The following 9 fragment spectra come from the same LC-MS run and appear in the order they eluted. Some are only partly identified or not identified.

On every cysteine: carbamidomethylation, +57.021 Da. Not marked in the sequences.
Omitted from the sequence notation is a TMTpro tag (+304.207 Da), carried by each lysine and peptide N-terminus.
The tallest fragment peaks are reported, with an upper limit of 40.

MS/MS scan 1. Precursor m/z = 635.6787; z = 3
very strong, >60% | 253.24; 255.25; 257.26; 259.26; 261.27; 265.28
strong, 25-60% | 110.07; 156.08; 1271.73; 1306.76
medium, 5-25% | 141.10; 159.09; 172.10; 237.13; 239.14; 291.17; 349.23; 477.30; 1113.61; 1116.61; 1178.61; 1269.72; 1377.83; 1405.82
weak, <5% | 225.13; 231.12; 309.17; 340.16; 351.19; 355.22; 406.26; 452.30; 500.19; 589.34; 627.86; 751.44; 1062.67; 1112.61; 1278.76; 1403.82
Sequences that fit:
- TAPGKDQVCPSH: 99%
Mods: only the fixed ones
Peaks accounted for: y1 +H (156.08), y3 +PS (340.16), y4 +C (500.19), b1 +T (406.26), b2 +A (477.30), b7 (1306.76), b8 +V (1405.82), a7 (1278.76), a8 (1377.83), immonium H (110.07)

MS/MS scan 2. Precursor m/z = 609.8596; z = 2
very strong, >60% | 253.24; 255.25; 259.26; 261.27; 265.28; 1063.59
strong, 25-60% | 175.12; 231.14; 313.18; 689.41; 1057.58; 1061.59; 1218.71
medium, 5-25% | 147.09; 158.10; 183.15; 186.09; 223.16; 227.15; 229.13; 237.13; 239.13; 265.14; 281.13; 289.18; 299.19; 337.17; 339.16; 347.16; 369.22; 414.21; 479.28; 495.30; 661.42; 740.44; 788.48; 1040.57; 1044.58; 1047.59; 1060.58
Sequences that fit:
- SSPLVNAAR: 90%
Mods: only the fixed ones
Peaks accounted for: y1 +R (175.12), y7 (740.44), b2 +SS (479.28), b4 +PL (689.41), b5 +V (788.48), y2-NH3 (229.13), y4-NH3 (414.21), a4 (661.42), p (1218.71)

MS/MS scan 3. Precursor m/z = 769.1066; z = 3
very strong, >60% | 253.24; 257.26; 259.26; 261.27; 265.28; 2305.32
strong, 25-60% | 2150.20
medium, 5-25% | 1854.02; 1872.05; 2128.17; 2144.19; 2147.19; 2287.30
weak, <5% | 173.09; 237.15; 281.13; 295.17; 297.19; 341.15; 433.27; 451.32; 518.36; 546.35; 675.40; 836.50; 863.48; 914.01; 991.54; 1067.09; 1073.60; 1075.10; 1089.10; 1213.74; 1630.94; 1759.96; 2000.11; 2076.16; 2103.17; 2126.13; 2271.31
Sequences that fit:
- QLESTQTESNKK: 90%
Mods: only the fixed ones
Peaks accounted for: y1 +K (451.32), y5 (1213.74), y9 (1630.94), y10 +E (1759.96), b1 +Q (433.27), b2 +L (546.35), b3 +E (675.40), b5 +ST (863.48), b6 +Q (991.54), a2 (518.36), p (2305.32)

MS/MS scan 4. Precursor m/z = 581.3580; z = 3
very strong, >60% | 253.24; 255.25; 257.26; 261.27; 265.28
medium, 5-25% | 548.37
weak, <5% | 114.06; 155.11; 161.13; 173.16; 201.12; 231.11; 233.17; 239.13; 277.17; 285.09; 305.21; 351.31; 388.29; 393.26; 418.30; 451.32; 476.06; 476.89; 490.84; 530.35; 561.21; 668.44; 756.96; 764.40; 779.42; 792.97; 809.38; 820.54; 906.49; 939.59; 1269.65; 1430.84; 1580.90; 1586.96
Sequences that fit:
- LNDDKPK: 90%
Mods: only the fixed ones | Protein's organism: Cricetulus griseus
Peaks accounted for: y1 +K (451.32), y2 +P (548.37), y3^2 +K (490.84), b1 +L (418.30)

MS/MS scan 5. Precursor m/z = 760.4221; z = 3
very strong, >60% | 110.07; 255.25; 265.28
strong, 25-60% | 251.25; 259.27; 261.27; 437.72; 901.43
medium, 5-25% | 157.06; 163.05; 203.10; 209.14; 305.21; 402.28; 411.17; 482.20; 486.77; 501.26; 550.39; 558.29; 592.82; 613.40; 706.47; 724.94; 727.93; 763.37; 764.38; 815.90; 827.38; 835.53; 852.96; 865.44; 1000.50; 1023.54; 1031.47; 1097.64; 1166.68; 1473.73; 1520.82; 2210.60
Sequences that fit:
- DGTEGHVLASSSGAGVVK: 90%
Mods: only the fixed ones
Peaks accounted for: y2 +VK (550.39), y4 +GV (706.47), y10 (1166.68), b5 (764.38), b6 +H (901.43), b7 +V (1000.50), b9^2 +LA (592.82), b15^2 (815.90), b16^2 +V (865.44), immonium H (110.07)

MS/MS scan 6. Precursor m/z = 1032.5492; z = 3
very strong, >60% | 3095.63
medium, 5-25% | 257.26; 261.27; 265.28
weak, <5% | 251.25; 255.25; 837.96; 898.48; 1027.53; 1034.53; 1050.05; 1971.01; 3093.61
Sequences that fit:
- KLTCDCTGQGGAIQVDSASSK: 60%
Peaks accounted for: y6 (898.48), b13 (1971.01), b14^2 +Q (1050.05), p (3095.63)

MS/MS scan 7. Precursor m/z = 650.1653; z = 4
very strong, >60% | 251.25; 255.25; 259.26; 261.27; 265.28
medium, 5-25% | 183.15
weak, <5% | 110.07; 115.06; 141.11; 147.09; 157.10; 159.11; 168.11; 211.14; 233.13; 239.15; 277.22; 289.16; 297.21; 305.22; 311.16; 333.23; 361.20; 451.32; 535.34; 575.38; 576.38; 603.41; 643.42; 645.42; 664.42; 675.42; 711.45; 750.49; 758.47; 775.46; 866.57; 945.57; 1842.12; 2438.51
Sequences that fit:
- KEPPLLELEGKK: 90%
Mods: only the fixed ones | Protein's organism: Cricetulus griseus
Peaks accounted for: y1 +K (451.32), y4^2 +EGK (535.34), b2 +KE (866.57), intact tag (305.22)

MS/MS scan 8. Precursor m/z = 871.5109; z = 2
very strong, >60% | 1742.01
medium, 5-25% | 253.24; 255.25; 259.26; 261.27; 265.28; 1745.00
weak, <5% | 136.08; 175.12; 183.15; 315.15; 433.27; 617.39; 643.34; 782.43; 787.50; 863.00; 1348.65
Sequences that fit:
- QLAGILQAPLEER: 90%
Mods: only the fixed ones
Peaks accounted for: y1 +R (175.12), y5 (643.34), b1 +Q (433.27), b3 +LA (617.39), b5 +GI (787.50), p-NH3^2 (863.00), p (1742.01)

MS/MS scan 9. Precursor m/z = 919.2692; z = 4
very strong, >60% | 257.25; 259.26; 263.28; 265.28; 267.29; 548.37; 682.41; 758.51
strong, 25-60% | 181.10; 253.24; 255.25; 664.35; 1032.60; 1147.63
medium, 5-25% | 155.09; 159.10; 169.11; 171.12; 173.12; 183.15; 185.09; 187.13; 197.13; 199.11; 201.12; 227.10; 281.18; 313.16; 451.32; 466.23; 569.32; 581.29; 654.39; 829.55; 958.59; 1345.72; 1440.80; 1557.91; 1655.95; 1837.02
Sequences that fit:
- YTLPPGVDPTLVSSSLSPEGTLTVEAPLPK: 90%
Mods: only the fixed ones
Peaks accounted for: y1 +K (451.32), y2 +P (548.37), y4 +PL (758.51), y5 +A (829.55), y6 +E (958.59), y13 (1655.95), b2 +YT (569.32), b3 +L (682.41), b7 (1032.60), b8 +D (1147.63), b10 +PT (1345.72), b12 +LV (1557.91), b11-H2O (1440.80), int(PPGVD) (466.23)

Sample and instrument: organism=Cricetulus griseus. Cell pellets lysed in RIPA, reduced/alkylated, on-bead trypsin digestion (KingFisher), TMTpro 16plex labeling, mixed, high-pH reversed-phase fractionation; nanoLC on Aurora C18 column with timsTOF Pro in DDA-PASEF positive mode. Recorded for this sample: run type: fraction series; strain: CHO-K1 GS; material: cells; extract: tryptic peptides, high pH reversed-phase fraction; fraction: fraction 3. The protein sample was treated with trypsin for digestion. Source instrument: timsTOF Pro.